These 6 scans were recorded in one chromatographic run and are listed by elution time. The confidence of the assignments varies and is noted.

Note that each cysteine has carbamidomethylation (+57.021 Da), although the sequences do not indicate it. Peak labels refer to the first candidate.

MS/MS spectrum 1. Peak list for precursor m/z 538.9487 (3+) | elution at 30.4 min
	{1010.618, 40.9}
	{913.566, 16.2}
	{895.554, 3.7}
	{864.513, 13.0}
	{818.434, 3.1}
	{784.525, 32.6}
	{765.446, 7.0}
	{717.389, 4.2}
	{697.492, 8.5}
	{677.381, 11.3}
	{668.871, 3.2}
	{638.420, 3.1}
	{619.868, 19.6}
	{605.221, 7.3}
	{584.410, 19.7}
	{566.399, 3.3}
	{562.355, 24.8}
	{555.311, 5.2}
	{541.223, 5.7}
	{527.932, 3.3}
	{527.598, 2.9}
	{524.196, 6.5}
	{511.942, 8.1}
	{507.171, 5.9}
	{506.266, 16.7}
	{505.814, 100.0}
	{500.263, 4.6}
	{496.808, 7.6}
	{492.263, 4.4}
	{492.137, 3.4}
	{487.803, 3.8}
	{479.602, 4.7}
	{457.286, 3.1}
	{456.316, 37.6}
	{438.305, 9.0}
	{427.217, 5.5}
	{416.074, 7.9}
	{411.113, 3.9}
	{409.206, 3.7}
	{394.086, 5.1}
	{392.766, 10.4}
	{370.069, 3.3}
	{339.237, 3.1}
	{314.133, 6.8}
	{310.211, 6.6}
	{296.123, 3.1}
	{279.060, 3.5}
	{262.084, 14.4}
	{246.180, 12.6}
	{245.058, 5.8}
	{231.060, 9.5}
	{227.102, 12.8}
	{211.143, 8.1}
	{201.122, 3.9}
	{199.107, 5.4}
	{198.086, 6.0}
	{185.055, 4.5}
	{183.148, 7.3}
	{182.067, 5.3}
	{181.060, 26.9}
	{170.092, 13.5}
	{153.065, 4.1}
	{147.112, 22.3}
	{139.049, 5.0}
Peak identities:
y1 +K 147.112
y2 +V 246.180
y4 +PI 456.316
y5 +K 584.410
y6 +I 697.492
y7 +S 784.525
y7^2+ 392.766
y8 +E 913.566
y8^2+ 457.286
y9 +P 1010.618
y9^2+ 505.814
y10^2+ +L 562.355
y11^2+ +D 619.868
y12^2+ +N[Deamidated] 677.381
b2 +NM[Oxidation] 262.084
b4 +N[Deamidated]D 492.137
b5 +L 605.221
y4-H2O 438.305
y8-H2O 895.554
y9-H2O^2+ 496.808
y12-NH3^2+ 668.871
b2-CH4SO 198.086
b2-NH3 245.058
b5-CH4SO 541.223
LP-CO internal 183.148
PE-CO internal 199.107
SI internal 201.122
LP internal 211.143
PE internal 227.102
N[Deamidated]D internal 231.060
PES-H2O internal 296.123
PIV internal 310.211
PES internal 314.133
IKP internal 339.237
LPES internal 427.217
PESIK internal 555.311
Call: NM[Oxidation]N[Deamidated]DLPESIKPIVK, 0.99
Neutral mass: 1613.824 Da

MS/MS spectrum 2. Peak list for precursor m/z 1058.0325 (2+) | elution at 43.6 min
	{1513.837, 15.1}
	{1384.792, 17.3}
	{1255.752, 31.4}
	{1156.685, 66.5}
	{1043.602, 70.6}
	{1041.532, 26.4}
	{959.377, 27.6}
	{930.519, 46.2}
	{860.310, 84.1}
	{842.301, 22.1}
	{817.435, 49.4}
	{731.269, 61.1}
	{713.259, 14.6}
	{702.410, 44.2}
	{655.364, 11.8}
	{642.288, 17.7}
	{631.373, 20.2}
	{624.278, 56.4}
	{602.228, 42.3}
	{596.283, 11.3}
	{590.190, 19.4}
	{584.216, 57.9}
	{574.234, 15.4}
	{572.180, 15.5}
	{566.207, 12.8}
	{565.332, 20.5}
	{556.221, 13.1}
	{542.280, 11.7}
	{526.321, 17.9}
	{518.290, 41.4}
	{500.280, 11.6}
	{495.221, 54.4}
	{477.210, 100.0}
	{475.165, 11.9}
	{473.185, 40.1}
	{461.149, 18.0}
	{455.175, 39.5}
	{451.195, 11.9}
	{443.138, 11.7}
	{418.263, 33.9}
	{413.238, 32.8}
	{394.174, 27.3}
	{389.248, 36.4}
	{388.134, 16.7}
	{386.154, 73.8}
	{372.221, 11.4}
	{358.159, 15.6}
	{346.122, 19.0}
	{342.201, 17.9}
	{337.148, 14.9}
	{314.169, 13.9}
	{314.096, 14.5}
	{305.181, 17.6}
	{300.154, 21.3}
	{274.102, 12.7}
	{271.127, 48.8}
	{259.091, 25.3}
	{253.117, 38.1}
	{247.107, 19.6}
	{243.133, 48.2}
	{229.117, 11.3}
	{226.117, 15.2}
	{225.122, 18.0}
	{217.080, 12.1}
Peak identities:
y3 +NKK 389.248
y4 +E 518.290
y5 +I 631.373
y6 +A 702.410
y7 +D 817.435
y8 +L 930.519
y9 +L 1043.602
y10 +I 1156.685
y11 +V 1255.752
y12 +E 1384.792
y13 +E 1513.837
b2 +[Acetyl]-VE 271.127
b3 +D 386.154
b4 +S 473.185
b5 +E 602.228
b6 +E 731.269
b7 +E 860.310
b8 +V 959.377
y3-NH3 372.221
y4-H2O 500.280
b2-H2O 253.117
b4-H2O 455.175
b5-H2O 584.216
b6-H2O 713.259
b7-H2O 842.301
a2 243.133
a3 358.159
a5 574.234
SE internal 217.080
EV internal 229.117
EE internal 259.091
LDA internal 300.154
AIE internal 314.169
EVI internal 342.201
SEE internal 346.122
EEE internal 388.134
LLDA internal 413.238
EDSE internal 461.149
SEEE internal 475.165
Call: [Acetyl]-VEDSEEEVILLDAIENKK, 0.90
Neutral mass: 2114.050 Da

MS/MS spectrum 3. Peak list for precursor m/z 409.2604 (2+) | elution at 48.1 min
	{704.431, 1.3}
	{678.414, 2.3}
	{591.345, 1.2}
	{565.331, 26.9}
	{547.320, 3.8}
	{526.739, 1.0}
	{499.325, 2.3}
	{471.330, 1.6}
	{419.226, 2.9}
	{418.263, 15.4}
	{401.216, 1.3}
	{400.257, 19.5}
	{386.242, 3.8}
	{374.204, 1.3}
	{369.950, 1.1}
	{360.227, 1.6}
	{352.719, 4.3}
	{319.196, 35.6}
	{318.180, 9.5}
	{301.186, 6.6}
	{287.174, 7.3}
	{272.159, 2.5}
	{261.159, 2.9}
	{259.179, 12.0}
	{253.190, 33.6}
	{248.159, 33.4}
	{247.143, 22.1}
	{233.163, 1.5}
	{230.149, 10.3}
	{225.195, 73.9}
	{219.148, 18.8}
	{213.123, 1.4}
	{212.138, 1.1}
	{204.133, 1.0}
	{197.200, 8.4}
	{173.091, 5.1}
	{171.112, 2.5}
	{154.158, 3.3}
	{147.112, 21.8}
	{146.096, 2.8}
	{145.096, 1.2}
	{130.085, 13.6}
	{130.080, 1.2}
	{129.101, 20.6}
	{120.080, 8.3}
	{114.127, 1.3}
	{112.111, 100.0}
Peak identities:
y1 +K 147.112
y2 +T 248.159
y3 +A 319.196
y4 +V 418.263
y5 +F 565.331
y6 +L 678.414
b2 +[Delta:H(2)C(2)]-IL 253.190
b3 +F 400.257
b4 +V 499.325
y1-H2O 129.101
y1-NH3 130.085
y2-H2O 230.149
y3-H2O 301.186
y5-H2O 547.320
a1 112.111
a2 225.195
a4 471.330
AT-CO internal 145.096
VA internal 171.112
AT internal 173.091
FV-CO internal 219.148
LF-CO internal 233.163
FV internal 247.143
LF internal 261.159
VAT internal 272.159
FVA internal 318.180
LFV internal 360.227
FVAT internal 419.226
imm. F 120.080
Call: [Delta:H(2)C(2)]-ILFVATK, 0.85
Neutral mass: 816.506 Da

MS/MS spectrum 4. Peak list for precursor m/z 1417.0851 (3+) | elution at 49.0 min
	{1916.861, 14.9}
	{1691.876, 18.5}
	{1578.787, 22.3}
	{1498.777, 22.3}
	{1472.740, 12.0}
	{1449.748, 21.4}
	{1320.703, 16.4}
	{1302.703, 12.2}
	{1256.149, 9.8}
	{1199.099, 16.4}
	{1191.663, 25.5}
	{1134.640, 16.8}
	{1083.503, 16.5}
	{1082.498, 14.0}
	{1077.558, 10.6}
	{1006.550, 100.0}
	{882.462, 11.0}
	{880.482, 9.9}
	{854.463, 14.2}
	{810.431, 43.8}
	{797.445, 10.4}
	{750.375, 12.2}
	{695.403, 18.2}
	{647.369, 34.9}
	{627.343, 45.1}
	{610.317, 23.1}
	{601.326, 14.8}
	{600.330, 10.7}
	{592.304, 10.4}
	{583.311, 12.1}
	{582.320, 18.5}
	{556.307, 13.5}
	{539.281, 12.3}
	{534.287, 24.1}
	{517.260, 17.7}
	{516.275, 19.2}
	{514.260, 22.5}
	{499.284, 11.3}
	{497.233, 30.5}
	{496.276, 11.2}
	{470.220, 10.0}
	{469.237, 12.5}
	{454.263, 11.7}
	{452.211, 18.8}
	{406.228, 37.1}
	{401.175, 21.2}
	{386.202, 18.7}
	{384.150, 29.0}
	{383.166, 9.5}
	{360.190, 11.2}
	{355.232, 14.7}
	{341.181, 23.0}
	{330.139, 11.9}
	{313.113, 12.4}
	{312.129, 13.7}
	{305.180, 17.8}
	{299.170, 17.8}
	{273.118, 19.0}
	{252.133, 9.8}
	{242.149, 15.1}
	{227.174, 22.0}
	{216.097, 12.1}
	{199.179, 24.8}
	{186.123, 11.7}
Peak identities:
y3 +TGK 305.180
y4 +T 406.228
y5 +Q 534.287
y6 +I 647.369
y7 +Y 810.431
y9 +PV 1006.550
y10 +K 1134.640
y11 +G 1191.663
y12 +E 1320.703
y13 +E 1449.748
y14 +E 1578.787
y15 +I 1691.876
b2 +LI 227.174
b3 +Q 355.232
b5 +SN 556.307
b6 +A 627.343
b8 +LG 797.445
y2-H2O 186.123
y5-H2O 516.275
y5-NH3 517.260
y12-H2O 1302.703
b5-NH3 539.281
b6-NH3 610.317
b9-H2O 880.482
a2 199.179
QS internal 216.097
IQ internal 242.149
SNA internal 273.118
NAL internal 299.170
QSN-H2O internal 312.129
QSN internal 330.139
PVY internal 360.190
SNAL internal 386.202
QSNA internal 401.175
Call: LIQSNALGTIELSTGLQISGVFTNVIEEEGKPVYIQTTGK at M+1, 0.55; else LIQSNALGTIELSTGLQISGVFTN[Deamidated]VIEEEGKPVYIQTTGK, 0.35
Neutral mass: 4248.233 Da (M+1 peak)

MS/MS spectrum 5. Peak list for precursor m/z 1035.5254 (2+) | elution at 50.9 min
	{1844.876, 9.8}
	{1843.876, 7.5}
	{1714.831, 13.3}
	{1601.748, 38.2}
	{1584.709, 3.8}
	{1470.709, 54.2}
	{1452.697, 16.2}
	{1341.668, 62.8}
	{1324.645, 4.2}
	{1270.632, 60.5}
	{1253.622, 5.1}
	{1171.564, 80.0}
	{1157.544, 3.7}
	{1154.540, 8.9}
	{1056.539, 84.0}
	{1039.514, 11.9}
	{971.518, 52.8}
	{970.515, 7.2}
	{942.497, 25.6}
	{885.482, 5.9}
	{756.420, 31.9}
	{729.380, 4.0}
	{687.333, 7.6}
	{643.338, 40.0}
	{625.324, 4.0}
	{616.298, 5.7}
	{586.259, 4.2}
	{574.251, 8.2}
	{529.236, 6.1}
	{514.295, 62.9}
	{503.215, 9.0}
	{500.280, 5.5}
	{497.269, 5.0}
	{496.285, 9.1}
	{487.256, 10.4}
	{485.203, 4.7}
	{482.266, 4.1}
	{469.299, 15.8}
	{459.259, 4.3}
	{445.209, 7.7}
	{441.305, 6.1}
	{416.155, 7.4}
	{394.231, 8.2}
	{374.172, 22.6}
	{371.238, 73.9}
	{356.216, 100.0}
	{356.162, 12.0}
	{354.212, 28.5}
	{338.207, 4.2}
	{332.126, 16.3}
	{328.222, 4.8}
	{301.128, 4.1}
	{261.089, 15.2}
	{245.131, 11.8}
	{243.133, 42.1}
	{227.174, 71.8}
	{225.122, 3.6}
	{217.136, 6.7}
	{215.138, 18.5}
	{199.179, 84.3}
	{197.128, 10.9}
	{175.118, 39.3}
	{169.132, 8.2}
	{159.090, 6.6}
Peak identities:
y1 +R 175.118
y3 +PV 371.238
y4 +E[Methyl] 514.295
y5 +E 643.338
y6 +I 756.420
y7 +W 942.497
y8 +N 1056.539
y9 +D 1171.564
y10 +V 1270.632
y11 +A 1341.668
y12 +E 1470.709
y13 +M 1601.748
y14 +L 1714.831
y15 +E 1843.876
b2 +II 227.174
b3 +E 356.216
b4 +L 469.299
b6 +ME 729.380
y3-NH3 354.212
y4-H2O 496.285
y4-NH3 497.269
y5-H2O 625.324
y8-NH3 1039.514
y9-NH3 1154.540
y11-NH3 1324.645
y12-H2O 1452.697
b3-H2O 338.207
a2 199.179
a3 328.222
a4 441.305
PV-CO internal 169.132
PV internal 197.128
IE-CO internal 215.138
LM-CO internal 217.136
IE-H2O internal 225.122
IE internal 243.133
LM internal 245.131
ME internal 261.089
NW internal 301.128
MEA internal 332.126
ELM-H2O internal 356.162
ELM internal 374.172
DNW internal 416.155
LMEA internal 445.209
IELM internal 487.256
ELME internal 503.215
DNWI internal 529.236
imm. W 159.090
y15 iso1 1844.876
Call: IIELMEAVDNWIEE[Methyl]PVR, 0.85
Neutral mass: 2069.036 Da

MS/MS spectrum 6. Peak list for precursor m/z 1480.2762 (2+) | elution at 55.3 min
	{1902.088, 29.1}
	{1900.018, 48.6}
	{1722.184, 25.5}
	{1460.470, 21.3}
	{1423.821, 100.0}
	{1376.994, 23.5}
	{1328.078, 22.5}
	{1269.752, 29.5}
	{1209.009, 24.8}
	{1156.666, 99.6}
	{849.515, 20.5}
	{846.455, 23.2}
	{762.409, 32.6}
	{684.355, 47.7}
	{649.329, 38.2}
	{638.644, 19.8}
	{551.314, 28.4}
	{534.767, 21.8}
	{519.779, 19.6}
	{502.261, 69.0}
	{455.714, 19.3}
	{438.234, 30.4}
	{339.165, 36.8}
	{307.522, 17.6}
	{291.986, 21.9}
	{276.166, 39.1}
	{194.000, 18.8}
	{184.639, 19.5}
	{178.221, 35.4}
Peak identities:
y2 +TR 276.166
y4 +PE 502.261
y5 +F 649.329
y6 +L 762.409
y10 1156.666
y11 +I 1269.752
y13 +PG 1423.821
y19 1900.018
Call: FEPGTTVLDVGTGGGFPGIPLAILFPETR at M+1, 0.90
Neutral mass: 2958.538 Da (M+1 peak)

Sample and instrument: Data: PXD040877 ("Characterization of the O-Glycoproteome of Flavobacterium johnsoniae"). The specimen is from Flavobacterium johnsoniae UW101. Protease used: trypsin. MS/MS acquired on Orbitrap Fusion Lumos.